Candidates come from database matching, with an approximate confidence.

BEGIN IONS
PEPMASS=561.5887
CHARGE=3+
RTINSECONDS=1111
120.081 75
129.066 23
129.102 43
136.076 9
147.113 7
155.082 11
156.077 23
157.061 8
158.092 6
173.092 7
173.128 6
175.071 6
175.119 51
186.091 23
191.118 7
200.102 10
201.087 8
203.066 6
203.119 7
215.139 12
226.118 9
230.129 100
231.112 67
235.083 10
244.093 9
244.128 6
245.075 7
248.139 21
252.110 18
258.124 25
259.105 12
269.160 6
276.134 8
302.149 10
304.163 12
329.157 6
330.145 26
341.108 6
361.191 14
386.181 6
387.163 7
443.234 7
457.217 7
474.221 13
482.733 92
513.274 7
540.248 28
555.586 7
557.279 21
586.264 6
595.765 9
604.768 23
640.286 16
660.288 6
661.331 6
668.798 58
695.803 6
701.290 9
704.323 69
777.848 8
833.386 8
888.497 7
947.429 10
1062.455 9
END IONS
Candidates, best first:
1) QFAGAEDNEFNRER, firm
Mods: none
Calculated monoisotopic mass: 1681.7445 Da
Explained intensity: 64%
Cleavages seen: 10 of 13
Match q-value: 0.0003
From protein: Cytochrome c oxidase subunit (AA0117_g1891, A0A177E1B0)
Protein positions: 35-48
Observed mass: 1681.744 Da
Order not fixed by the main ion series: N8-E9, F10-R12
Explained peaks:
y7++ 482.733
F immonium 120.081
y12++ 704.323
y11++ 668.798
y1 175.119
y8++ 540.248
b3-NH3 330.145
b2-H2O 258.124
y9++ 604.768
int. AG 129.066
a2 248.139
y4-NH3 557.279
y10++ 640.286
y5++ 361.191
y7-NH3++ 474.221
y2 304.163
b2-NH3 259.105
y7-NH3 947.429
int. AGA 200.102
b7-H2O 701.290
int. NE 244.093
y9-H2O++ 595.765
y8-NH3 1062.455
y6-NH3 833.386
y13++ 777.848
int. AE 201.087
b2 276.134
y3-NH3 443.234
int. ED 245.075
p-H2O+++ 555.586
b4-NH3 387.163
b5-H2O 457.217
int. AE-CO 173.092
y12-NH3++ 695.803
y1-NH3 158.092
y11-NH3++ 660.288
b4-H2O 386.181
b6-H2O 586.264

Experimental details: Live conidia washed in ammonium bicarbonate, shaved with trypsin for 5 min, filtered and dried; secreted proteins purified by C4 SPE and digested. Nano-RSLC C18 reversed-phase, Q Exactive Plus/HF, positive mode, Top10 DDA with HCD. Proteins were proteolysed with trypsin.